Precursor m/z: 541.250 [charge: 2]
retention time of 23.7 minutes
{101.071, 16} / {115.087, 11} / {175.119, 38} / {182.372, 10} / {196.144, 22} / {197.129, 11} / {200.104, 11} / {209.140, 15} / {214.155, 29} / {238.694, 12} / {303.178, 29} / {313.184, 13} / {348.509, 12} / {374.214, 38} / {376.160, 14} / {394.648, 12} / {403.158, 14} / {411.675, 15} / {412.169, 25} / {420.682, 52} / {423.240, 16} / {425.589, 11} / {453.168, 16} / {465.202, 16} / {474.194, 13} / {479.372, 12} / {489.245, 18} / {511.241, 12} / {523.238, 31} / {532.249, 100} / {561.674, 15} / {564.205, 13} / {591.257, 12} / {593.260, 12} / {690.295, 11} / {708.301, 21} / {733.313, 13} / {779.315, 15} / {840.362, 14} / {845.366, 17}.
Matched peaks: no ion series assigned
Proposed sequence: unidentified
Observed mass: 1080.485 Da

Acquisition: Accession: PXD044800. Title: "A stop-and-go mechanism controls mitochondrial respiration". The sample was sourced from Saccharomyces cerevisiae. Experimental condition: material: mitochondria. Protease used: trypsin. Analysis was carried out on Orbitrap Exploris 480.